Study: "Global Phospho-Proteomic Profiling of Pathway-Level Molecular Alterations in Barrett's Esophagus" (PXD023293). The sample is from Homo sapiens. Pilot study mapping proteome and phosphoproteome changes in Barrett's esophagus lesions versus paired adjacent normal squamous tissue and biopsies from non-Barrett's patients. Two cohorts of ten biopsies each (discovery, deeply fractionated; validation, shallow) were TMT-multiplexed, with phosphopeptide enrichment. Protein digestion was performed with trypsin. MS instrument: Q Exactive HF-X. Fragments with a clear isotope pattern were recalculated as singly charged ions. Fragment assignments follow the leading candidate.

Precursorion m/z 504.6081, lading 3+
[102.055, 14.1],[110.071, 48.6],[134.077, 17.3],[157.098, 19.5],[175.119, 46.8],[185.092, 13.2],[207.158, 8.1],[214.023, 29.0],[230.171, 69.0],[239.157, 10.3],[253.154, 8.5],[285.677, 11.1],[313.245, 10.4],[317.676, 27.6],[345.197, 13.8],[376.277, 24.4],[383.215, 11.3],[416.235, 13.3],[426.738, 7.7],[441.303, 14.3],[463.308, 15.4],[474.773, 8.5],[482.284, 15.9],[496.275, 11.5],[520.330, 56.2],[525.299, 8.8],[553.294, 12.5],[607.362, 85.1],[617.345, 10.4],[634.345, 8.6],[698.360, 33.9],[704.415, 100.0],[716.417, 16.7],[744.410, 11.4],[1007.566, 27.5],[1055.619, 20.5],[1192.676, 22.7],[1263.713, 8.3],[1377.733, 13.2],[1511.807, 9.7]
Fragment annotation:
102.055,immonium E
230.171,intact tag
253.154,b2 2+
317.676,b3 2+
376.277,y1
441.303,b2-CH4SO
463.308,y2
520.330,y3
607.362,y4
634.345,b3
704.415,y5
744.410,b5-CH4SO
1511.807,p
Top candidate: M[+15.9949]K[+229.1629]ESSPSGSK[+229.1629], 99%
Theoretical neutral mass: 1510.8067 Da
Error: -2.8 ppm
Precursor neutral mass: 1510.802 Da
Residues the ladder does not order: M1-K2